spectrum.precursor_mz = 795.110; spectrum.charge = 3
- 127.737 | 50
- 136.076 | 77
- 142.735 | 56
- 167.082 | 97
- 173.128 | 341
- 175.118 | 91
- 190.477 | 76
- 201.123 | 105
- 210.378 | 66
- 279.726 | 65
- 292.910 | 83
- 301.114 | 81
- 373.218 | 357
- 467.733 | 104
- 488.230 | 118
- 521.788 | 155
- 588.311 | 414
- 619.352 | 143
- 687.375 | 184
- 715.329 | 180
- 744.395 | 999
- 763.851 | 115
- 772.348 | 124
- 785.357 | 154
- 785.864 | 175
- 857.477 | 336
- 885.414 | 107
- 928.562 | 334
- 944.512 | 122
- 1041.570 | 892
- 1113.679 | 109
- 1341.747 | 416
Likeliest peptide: SLYVRPVLIGNEPSLGVSQPTR at M+1
How sure: 0.90
Modifications: none; Matched intensity: 73%; Measured neutral mass: 2382.308 Da (M+1 peak)
Marked peaks:
- 127.737 | 50 none
- 136.076 | 77 immonium Y
- 142.735 | 56 none
- 167.082 | 97 none
- 173.128 | 341 a2
- 175.118 | 91 y1
- 190.477 | 76 none
- 201.123 | 105 b2
- 210.378 | 66 none
- 279.726 | 65 none
- 292.910 | 83 none
- 301.114 | 81 internal GNE
- 373.218 | 357 y3
- 467.733 | 104 none
- 488.230 | 118 none
- 521.788 | 155 none
- 588.311 | 414 y5
- 619.352 | 143 b5
- 687.375 | 184 y6
- 715.329 | 180 none
- 744.395 | 999 y7
- 763.851 | 115 none
- 772.348 | 124 none
- 785.357 | 154 none
- 785.864 | 175 none
- 857.477 | 336 y8
- 885.414 | 107 none
- 928.562 | 334 b8
- 944.512 | 122 y9
- 1041.570 | 892 y10
- 1113.679 | 109 none
- 1341.747 | 416 b12

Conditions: The sample was prepared from Homo sapiens. Fragmented by HCD.